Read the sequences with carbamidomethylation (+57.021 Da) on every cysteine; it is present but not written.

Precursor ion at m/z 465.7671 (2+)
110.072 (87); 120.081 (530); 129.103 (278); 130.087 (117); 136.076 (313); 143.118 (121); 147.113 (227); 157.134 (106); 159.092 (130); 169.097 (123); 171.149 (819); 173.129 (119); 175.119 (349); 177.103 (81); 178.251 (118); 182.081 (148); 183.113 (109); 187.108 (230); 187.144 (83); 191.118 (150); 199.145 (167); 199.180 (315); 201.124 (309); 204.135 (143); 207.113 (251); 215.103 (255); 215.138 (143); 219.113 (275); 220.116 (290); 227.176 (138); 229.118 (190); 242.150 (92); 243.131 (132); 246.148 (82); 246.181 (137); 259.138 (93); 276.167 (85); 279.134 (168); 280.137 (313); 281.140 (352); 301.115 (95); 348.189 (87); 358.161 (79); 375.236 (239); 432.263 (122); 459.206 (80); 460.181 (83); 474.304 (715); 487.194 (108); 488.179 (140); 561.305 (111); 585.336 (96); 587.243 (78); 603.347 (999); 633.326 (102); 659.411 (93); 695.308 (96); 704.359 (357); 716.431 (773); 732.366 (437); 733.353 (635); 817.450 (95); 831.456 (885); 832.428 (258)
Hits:
- VDIEVVTR, 99%
Modifications: none | Molecular formula: C40H71N11O14 | Precursor error: +1.6 ppm | Intensity explained: 32% | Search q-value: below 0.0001 | Protein match: Putative anti-sigma regulatory factor (Serine/threonine protein kinase) (Moth_1473, Q2RIF6) | Protein positions: 59-66 | Precursor neutral mass: 929.520 Da
Fragment assignments:
y(1)	175.119
y(2)	276.167
y(3)	375.236
y(4)	474.304
y(5)	603.347
y(6)	716.431
y(7)	831.456
b(2)	215.103
y(2)-NH3	259.138
y(5)-H2O	585.336
a(2)	187.108
internal DIE	358.161

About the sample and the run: The sample was sourced from Moorella thermoacetica ATCC 39073. Sample details: strain: ATCC 39073. The protein sample was treated with trypsin for digestion. Spectra from Orbitrap Fusion Lumos, fragmentation method HCD.